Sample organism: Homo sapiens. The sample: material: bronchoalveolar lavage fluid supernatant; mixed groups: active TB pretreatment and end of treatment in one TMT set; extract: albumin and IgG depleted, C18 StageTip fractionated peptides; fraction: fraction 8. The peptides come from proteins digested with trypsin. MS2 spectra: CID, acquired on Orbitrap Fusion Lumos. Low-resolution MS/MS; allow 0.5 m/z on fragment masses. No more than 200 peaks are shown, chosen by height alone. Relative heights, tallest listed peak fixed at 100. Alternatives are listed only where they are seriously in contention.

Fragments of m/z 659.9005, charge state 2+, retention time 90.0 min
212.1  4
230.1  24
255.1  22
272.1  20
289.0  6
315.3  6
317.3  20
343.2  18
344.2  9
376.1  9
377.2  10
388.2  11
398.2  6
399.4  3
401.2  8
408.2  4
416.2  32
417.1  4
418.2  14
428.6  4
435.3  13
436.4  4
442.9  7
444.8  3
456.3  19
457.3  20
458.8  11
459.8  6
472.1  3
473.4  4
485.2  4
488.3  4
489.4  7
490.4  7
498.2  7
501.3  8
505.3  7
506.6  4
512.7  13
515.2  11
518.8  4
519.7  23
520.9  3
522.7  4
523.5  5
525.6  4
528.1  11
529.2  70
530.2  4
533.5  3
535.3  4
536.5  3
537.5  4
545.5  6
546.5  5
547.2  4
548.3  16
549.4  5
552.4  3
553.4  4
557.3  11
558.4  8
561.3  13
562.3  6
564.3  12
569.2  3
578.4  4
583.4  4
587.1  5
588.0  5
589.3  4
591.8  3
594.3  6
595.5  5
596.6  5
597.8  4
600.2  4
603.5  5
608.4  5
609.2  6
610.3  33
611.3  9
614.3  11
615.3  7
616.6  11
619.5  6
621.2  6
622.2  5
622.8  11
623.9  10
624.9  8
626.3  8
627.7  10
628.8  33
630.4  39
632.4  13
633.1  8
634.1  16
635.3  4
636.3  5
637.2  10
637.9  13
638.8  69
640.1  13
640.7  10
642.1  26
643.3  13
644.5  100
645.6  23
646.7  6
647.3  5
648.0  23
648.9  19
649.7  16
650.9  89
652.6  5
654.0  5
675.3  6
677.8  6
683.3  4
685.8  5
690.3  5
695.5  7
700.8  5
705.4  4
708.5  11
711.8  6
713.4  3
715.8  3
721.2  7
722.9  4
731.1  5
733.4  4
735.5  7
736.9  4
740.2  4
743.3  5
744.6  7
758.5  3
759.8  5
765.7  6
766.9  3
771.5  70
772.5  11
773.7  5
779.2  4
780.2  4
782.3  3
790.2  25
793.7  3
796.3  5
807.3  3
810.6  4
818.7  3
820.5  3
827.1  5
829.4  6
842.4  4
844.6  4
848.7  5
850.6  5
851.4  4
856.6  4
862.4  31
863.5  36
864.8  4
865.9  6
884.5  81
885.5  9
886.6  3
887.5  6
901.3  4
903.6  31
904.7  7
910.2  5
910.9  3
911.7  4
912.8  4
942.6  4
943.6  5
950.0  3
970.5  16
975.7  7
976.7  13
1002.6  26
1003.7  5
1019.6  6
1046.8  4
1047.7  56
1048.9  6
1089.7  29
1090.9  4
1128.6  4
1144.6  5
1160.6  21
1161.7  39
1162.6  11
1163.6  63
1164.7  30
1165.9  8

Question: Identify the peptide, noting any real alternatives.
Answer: (+229.16)-SVLEILYPR
Confidence in the match: secure

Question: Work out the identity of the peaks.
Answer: 255.1 y2-NH3, 272.1 y2, 317.3 b1, 388.2 a2, 398.2 b2-H2O, 416.2 b2, 418.2 y3-NH3, 435.3 y3, 436.4 y3 iso1, 501.3 a3, 529.2 b3, 530.2 b3 iso1, 548.3 y4, 549.4 y4 iso1, 650.9 prec-H2O 2+, 771.5 b5, 772.5 b5 iso1, 884.5 b6, 903.6 y7, 904.7 y7 iso1, 1002.6 y8, 1003.7 y8 iso1, 1047.7 b7, 1144.6 b8

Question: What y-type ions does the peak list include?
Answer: y2, y3, y4, y7 and y8.

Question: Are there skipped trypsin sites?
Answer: No site was missed.

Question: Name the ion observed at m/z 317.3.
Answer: m/z 317.3 is identified as b1, representing the first residue (S), charge 1+.